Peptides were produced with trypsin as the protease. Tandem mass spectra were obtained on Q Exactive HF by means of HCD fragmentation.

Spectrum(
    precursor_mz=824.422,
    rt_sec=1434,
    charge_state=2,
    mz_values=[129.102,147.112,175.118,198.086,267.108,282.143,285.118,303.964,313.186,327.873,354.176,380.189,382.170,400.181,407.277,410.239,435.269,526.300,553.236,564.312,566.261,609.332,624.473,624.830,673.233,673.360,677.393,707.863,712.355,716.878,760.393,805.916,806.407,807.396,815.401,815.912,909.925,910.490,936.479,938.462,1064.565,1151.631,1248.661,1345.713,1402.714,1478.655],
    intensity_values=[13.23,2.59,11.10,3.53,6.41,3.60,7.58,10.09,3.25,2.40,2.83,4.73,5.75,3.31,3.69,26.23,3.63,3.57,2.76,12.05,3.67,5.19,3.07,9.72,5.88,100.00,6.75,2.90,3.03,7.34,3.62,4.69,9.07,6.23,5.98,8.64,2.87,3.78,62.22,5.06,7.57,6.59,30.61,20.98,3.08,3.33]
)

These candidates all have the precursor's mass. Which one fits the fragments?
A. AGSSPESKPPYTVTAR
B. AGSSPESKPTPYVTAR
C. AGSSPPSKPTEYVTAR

C, i.e. AGSSPPSKPTEYVTAR.

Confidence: confident, 99%
Matched peaks: 175.118 y1 +R | 609.332 y5 | 936.479 y8 +PTE | 1064.565 y9 +K | 1248.661 y11 +PS | 624.830 y11++ | 1345.713 y12 +P | 673.360 y12++ | 716.878 y13++ +S | 760.393 y14++ +S | 400.181 b5 | 712.355 b8 +PSK | 707.863 y13-H2O++ | 198.086 b3-H2O | 285.118 b4-H2O | 382.170 b5-H2O | 566.261 b7-H2O | 815.401 precursor-H2O++ | 815.912 precursor-NH3++ | 282.143 internal SPP | 313.186 internal PSK | 410.239 internal PPSK